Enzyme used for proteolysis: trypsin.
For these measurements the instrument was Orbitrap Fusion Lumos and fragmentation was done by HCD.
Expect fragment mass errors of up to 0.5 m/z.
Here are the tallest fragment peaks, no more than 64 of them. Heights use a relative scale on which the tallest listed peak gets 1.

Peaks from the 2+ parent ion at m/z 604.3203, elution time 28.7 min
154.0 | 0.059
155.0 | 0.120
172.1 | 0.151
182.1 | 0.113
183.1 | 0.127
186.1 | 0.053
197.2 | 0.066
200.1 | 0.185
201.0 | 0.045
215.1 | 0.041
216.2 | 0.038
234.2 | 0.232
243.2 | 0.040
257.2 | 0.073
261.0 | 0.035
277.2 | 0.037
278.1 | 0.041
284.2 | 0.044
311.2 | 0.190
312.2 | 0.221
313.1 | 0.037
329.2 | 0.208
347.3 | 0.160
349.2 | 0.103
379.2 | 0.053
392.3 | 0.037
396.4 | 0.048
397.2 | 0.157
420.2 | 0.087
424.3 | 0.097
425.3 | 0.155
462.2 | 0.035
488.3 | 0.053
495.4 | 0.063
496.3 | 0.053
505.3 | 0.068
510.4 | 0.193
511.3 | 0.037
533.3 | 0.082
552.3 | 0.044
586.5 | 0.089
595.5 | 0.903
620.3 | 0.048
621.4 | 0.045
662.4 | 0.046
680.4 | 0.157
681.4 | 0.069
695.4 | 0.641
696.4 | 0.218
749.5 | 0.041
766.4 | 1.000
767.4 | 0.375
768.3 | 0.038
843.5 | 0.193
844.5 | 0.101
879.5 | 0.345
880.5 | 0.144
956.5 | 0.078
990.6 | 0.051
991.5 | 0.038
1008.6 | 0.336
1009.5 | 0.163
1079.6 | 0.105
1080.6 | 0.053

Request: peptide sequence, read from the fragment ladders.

A precursor at m/z 604.3203 with charge 2+ means a neutral mass of 1206.626 Da.

From a start of water plus a proton (19.018), the y ions read from the C-terminal end:
y2 234.2: +215.2 = a mass that would fit K/Q + S, or N + T
y3 347.3: +113.1 = L/I
y4 510.4: +163.1 = Y
y6 695.4: +185.0 = a mass that would fit A + N, or G + K/Q
y7 766.4: +71.0 = A
y8 879.5: +113.1 = L/I
y9 1008.6: +129.1 = E
y10 1079.6: +71.0 = A
Going from the last y ion to the whole peptide (MH+): 128.0 = K/Q

Reading the b ions from the N-terminus, with a proton (1.007) as the start:
b2 200.1: +199.1 = a mass that would fit A + K/Q
b3 329.2: +129.1 = E

Sequence with mass gaps: (K/Q)AELA<185.0>YL<215.2>. Read L as L or I.

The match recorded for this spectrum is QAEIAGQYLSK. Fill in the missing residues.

185.0 = GQ (calculated 185.080)
215.2 = SK (calculated 215.127)
Calculated mass 1206.624 Da; observed 1206.626 Da.

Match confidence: confident, 99%
Assignments: y2 +SK 234.2, y3 +L 347.3, y4 +Y 510.4, y6 +GQ 695.4, y7 +A 766.4, y8 +I 879.5, y9 +E 1008.6, y10 +A 1079.6, b2 +QA 200.1, b3 +E 329.2, y5-H2O 620.3, y7-NH3 749.5, y9-H2O 990.6, b2-H2O 182.1, b2-NH3 183.1, b3-H2O 311.2, b3-NH3 312.2, b4-H2O 424.3, b4-NH3 425.3, b5-H2O 495.4, b6-H2O 552.3, b7-H2O 680.4, b8-H2O 843.5, b9-H2O 956.5, a2 172.1, precursor-H2O²⁺ 595.5, y4 M+1 511.3, y6 M+1 696.4, y7 M+1 767.4, b8-H2O M+1 844.5, y8 M+1 880.5, y9 M+1 1009.5, y10 M+1 1080.6